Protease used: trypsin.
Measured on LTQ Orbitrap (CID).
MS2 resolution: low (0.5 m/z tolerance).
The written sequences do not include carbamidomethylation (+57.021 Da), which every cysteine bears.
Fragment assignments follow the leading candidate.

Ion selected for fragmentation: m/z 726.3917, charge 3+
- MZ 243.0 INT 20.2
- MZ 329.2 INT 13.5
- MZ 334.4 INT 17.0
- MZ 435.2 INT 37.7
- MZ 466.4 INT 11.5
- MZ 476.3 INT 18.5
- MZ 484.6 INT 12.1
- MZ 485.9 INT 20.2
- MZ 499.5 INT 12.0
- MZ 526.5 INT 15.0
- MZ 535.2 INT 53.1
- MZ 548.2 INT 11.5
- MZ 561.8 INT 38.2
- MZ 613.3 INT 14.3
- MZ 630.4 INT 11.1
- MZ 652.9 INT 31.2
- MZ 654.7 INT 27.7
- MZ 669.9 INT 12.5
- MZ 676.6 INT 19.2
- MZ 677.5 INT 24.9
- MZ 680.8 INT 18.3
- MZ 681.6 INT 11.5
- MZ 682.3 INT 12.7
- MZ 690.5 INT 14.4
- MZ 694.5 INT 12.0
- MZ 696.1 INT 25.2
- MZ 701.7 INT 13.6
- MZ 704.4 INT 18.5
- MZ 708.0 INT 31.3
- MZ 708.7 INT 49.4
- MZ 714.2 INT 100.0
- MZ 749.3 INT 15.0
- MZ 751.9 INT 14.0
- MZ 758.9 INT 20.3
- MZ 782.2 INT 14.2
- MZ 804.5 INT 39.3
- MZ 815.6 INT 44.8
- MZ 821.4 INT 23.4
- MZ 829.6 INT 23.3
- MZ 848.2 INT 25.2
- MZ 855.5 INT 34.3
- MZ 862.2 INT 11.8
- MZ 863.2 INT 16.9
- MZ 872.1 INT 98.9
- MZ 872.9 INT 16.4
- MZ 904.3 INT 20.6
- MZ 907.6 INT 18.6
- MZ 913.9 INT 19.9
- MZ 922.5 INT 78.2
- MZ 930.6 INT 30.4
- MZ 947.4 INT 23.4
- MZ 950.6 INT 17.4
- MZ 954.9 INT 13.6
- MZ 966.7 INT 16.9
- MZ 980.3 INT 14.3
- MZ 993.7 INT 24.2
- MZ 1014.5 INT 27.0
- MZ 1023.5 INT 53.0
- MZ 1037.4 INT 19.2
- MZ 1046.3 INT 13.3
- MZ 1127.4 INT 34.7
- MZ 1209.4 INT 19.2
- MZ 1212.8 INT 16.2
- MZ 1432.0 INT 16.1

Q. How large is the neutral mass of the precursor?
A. The expression (m/z − 1.00728) × 3 evaluates to 2176.153 Da.

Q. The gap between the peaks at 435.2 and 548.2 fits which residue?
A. The difference is 113.0, which corresponds to leucine or isoleucine (L/I), residue mass 113.1.

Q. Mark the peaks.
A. 435.2: y4, 548.2: y5, 1037.4: y9, 855.5: b8, 535.2: b10²⁺, 708.7: b13²⁺, 758.9: b14²⁺, 815.6: b15²⁺, 872.1: b16²⁺, 922.5: b17²⁺, 1023.5: b19²⁺, 950.6: b9-H2O, 561.8: b11-H2O²⁺, 863.2: b16-H2O²⁺

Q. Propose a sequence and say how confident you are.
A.
1) QRVVPGMSLTAFQTLLTSNN	confident, 99%

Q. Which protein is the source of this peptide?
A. Prophage P2a protein 59 extracellular polysaccharide deacetylase, lipid-anchored (lp_2397, F9UQT8), residues 264 to 283.